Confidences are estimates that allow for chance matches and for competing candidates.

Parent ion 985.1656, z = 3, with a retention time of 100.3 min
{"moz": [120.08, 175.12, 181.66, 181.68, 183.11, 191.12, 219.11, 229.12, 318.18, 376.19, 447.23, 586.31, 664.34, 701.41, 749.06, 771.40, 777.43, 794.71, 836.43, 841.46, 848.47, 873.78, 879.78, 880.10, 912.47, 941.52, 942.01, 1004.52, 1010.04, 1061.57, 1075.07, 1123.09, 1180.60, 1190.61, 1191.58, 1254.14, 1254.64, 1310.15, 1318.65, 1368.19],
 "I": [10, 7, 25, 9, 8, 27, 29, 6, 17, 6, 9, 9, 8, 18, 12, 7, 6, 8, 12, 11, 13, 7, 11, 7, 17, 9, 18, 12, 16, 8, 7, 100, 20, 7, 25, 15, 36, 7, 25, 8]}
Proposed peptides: {"AFVEFDPEHTVIRPVPDSTDWQVIR": "99%"}
PTMs: none | Formula: C135H201N35O40 | Monoisotopic mass: 2952.4770 Da | Mass error: -0.7 ppm | Intensity explained: 67% | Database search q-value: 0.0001 | Organism: Mycobacterium tuberculosis | Order taken from the database: A1-F2, P7-E8, T10-V11, I12-R13, P14-D17, S18-D20, W21-I24
Matched peaks: y19²⁺ at 1123.09, y21²⁺ M+1 at 1254.64, b2 at 219.11, a2 at 191.12, y22²⁺ at 1318.65, y20²⁺ at 1180.60, y5 at 701.41, b3 at 318.18, y23³⁺ at 912.47, y17²⁺ at 1010.04, y21²⁺ at 1254.14, y8 at 1004.52, y14²⁺ at 841.46, F immonium at 120.08, y16²⁺ at 941.52, b4 at 447.23, y23²⁺ at 1368.19, y1 at 175.12, b13²⁺ at 771.40, y22-NH3²⁺ at 1310.15, int(FVE) at 376.19, int(VE) at 229.12

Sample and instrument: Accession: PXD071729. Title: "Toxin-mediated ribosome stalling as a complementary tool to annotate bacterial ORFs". Organism of origin: Mycobacterium tuberculosis H37Rv. Digestion: trypsin. Instrument used: Orbitrap Eclipse.